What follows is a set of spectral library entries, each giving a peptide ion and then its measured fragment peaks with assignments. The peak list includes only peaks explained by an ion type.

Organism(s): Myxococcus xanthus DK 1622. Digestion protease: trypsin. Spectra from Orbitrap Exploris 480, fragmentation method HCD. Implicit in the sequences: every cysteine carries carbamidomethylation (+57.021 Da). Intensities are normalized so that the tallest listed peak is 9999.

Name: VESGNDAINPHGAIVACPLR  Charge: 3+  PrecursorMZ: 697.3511
[931.471,9999][y_18^2] [1190.646,4479][y_11] [547.301,3513][y_10^2] [956.534,2689][y_9] [744.910,2346][y_14^2] [887.957,2305][y_17^2] [652.845,2174][y_12^2] [709.389,2159][y_13^2]
[595.827,1989][y_11^2] [1304.700,1791][y_12] [616.324,1709][y_5] [802.427,1671][y_15^2] [922.964,1522][y_18-NH3^2] [859.441,1421][y_16^2] [715.388,1370][y_6] [691.672,1360][precursor-NH3^3]
[996.001,1341][y_19^2] [986.982,1047][y_19-H2O^2] [545.290,874][y_4] [374.129,766][internal SGND] [644.326,764][y_12-NH3^2] [385.253,739][y_3]
How sure: 99%